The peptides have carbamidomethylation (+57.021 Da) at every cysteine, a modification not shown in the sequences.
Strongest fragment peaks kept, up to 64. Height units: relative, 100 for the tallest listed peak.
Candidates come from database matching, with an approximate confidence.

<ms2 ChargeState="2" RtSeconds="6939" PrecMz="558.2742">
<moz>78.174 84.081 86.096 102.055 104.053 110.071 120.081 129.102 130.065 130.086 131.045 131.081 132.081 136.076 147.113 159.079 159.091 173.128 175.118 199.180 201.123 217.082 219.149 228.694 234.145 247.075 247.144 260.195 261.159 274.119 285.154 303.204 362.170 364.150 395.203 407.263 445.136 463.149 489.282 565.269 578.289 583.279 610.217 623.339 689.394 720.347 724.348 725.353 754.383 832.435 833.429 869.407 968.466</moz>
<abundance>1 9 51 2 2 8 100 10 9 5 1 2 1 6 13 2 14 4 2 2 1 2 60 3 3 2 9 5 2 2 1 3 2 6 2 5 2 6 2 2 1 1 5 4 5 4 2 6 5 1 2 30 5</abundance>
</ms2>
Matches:
  FVDMSEFIK, secure
Elemental formula: C52H78N10O15S; Monoisotopic mass: 1114.5369 Da; Cleavages seen: 7 of 8; Observed mass: 1114.534 Da
Explained peaks: 84.081 (K-NH3 immonium); 86.096 (L/I immonium); 102.055 (E immonium); 104.053 (M immonium); 120.081 (F immonium); 129.102 (y1-H2O); 130.086 (y1-NH3); 147.113 (y1); 217.082 (int. SE); 219.149 (a2); 247.075 (int. DM); 247.144 (b2); 260.195 (y2); 261.159 (int. FI); 362.170 (b3); 364.150 (int. SEF); 407.263 (y3); 463.149 (int. DMSE); 623.339 (y5); 754.383 (y6); 869.407 (y7); 968.466 (y8)
Likely co-fragmented peptide: SAVHSTVDWSIWGVK (3+, m/z 557.96): 303.204 (y3); 395.203 (b4); 489.282 (y4); 583.279 (b6); 689.394 (y6)

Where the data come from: The sample was prepared from Caenorhabditis elegans. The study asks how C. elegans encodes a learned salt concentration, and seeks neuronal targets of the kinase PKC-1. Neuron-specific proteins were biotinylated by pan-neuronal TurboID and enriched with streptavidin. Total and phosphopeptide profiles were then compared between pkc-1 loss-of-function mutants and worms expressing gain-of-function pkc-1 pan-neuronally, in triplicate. The sample: material: whole animals, neuronal proteins labelled by TurboID; genotype: pkc-1(nj3) loss of function; pan-neuronal TurboID; time: young adult; extract: streptavidin-enriched proteins, total peptides. Proteolysis: trypsin. Instrument = Q Exactive HF; fragmentation = HCD.